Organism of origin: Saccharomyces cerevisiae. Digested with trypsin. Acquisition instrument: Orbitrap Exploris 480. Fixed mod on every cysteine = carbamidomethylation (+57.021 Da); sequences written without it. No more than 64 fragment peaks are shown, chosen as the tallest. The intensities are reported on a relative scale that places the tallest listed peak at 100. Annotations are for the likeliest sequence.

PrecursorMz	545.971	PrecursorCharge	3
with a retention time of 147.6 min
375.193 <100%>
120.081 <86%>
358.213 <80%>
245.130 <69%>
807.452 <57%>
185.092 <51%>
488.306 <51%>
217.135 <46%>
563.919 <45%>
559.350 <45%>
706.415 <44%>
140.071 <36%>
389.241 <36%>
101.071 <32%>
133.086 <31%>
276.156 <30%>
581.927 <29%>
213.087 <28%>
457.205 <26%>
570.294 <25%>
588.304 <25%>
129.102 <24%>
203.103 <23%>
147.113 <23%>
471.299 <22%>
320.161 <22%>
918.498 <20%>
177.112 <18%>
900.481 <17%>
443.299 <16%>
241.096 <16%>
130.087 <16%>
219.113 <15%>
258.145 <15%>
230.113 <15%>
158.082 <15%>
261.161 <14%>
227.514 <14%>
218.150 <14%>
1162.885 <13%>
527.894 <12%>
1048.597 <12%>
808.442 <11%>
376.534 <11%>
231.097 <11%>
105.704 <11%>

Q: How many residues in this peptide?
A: Length: 14 residues.

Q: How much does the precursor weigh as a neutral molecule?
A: 1634.891 Da. Working: subtract the proton mass 1.00728 from the m/z, then multiply by 3.

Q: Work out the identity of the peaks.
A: {"147.11": "y1 +K", "276.16": "y2 +E", "389.24": "y3 +L", "488.31": "y4 +V", "559.35": "y5 +A", "706.42": "y6 +F", "807.45": "y7 +T", "1048.60": "y9 +LQ", "231.10": "b2 +ET", "588.30": "b5 +PFL", "129.10": "y1-H2O", "130.09": "y1-NH3", "258.15": "y2-H2O", "918.50": "y8-NH3", "213.09": "b2-H2O", "457.21": "b4-H2O", "570.29": "b5-H2O", "203.10": "a2", "217.14": "internal PF-CO", "219.11": "internal FA", "230.11": "internal QT", "245.13": "internal PF", "261.16": "internal FL", "320.16": "internal TFA", "358.21": "internal PFL", "471.30": "internal PFLL", "101.07": "imm Q", "120.08": "imm F"}

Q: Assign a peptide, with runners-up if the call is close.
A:
- ETPFLLQTFAVLEK	secure, 99%

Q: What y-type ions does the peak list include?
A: y1, y2, y3, y4, y5, y6, y7 and y9.